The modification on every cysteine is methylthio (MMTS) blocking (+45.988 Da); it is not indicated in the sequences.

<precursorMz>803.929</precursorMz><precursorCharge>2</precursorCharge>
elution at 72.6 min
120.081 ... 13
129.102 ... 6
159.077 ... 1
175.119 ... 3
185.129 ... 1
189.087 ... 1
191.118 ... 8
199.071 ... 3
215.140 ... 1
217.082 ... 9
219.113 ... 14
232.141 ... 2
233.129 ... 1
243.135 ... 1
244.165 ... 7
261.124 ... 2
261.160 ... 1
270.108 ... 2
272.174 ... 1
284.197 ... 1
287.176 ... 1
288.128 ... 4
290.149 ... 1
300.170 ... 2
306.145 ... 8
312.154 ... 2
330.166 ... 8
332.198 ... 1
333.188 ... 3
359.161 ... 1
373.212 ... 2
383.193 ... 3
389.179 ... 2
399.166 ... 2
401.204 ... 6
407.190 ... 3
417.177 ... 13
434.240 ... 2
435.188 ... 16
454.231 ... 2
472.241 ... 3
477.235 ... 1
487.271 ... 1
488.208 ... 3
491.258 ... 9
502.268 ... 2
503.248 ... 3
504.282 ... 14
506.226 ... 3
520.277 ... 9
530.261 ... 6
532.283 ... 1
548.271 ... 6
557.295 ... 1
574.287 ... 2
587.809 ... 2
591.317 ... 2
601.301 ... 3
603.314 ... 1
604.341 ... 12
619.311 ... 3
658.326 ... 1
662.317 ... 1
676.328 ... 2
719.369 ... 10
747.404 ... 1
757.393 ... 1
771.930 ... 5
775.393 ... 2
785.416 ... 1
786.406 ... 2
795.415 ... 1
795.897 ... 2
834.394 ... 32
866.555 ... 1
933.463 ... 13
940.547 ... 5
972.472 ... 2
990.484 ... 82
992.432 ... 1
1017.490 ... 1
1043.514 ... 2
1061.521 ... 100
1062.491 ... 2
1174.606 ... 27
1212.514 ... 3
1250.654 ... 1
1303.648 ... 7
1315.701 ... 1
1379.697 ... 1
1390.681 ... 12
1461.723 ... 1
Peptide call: KVEYM[+15.9949]PLLEEALR
Certainty: fairly high, 90%
Other contenders: -
Mods: oxidation on M5
Formula: C72H119N17O22S
Monoisotopic mass: 1605.8436 Da
Intensity explained: 6%
Organism: Rattus norvegicus
Observed mass: 1605.843 Da
Ions assigned: 175.119 is y1, 940.547 is y8, 1250.654 is y10, 1379.697 is y11, 520.277 is b4, 1461.723 is y12-NH3, 502.268 is b4-H2O, 503.248 is b4-NH3, 603.314 is b5-CH4SO, 771.930 is precursor-CH4SO++, 795.415 is precursor-NH3++
Probably mixed in: FASEIAGVDDLGTTGR, 2+, precursor 804.90. Ions: 219.113 is b2, 232.141 is y2, 306.145 is b3, 333.188 is y3, 434.240 is y4, 435.188 is b4, 491.258 is y5, 548.271 is b5, 604.341 is y6, 619.311 is b6, 676.328 is b7, 719.369 is y7, 775.393 is b8, 834.394 is y8, 933.463 is y9, 990.484 is y10, 1061.521 is y11, 1174.606 is y12, 1303.648 is y13, 1390.681 is y14

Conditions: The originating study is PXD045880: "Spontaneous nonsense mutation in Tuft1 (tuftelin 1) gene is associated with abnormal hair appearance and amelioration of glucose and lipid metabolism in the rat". organism=Rattus norvegicus. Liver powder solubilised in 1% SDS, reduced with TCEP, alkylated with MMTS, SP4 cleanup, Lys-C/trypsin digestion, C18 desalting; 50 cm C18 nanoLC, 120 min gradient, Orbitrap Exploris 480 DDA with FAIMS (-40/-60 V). The sample: strain: BXH6 recombinant inbred; material: liver; genotype: wild type. The digestion used trypsin. Instrument: Orbitrap Exploris 480; fragmentation: HCD.